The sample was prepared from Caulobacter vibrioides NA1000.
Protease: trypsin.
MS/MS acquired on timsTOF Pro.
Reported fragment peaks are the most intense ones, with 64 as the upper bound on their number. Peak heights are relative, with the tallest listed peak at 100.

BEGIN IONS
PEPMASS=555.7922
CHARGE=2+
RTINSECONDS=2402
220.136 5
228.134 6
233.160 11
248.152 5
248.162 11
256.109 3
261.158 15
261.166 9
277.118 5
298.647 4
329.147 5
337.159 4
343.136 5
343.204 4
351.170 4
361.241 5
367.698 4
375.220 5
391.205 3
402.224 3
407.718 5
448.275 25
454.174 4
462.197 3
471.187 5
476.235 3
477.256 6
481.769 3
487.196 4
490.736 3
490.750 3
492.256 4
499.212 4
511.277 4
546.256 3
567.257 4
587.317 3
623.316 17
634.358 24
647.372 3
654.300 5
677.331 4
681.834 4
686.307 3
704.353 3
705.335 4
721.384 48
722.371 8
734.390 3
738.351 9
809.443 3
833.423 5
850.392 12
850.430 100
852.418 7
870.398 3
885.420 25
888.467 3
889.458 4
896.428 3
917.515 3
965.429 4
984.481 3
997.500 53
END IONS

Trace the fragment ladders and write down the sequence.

In neutral form, the 2+ precursor at m/z 555.7922 has a mass of 1109.570 Da.

y ladder (C-terminus first), start = water + proton (19.018):
y2 248.162: +229.144 = possibly K + T
y3 361.241: +113.079 = L/I
y4 448.275: +87.034 = S
y5 634.358: +186.083 = W
y6 721.384: +87.026 = S
y7 850.430: +129.046 = E
y8 997.500: +147.070 = F
Difference between MH+ and the last y ion: 113.08 = L/I

Result: LFESWSL{229.144}, incomplete where a mass is shown. Any L could be I.

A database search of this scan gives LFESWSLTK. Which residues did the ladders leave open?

- TK: calculated 229.143, observed 229.144
Whole peptide: calculated 1109.576 Da, measured 1109.570.

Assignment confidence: 99%
Fragment assignments:
850.430 y7
997.500 y8
721.384 y6
448.275 y4
634.358 y5
261.158 b2
248.162 y2
277.118 int. FE
361.241 y3
704.353 y6-NH3
490.736 y8-NH3++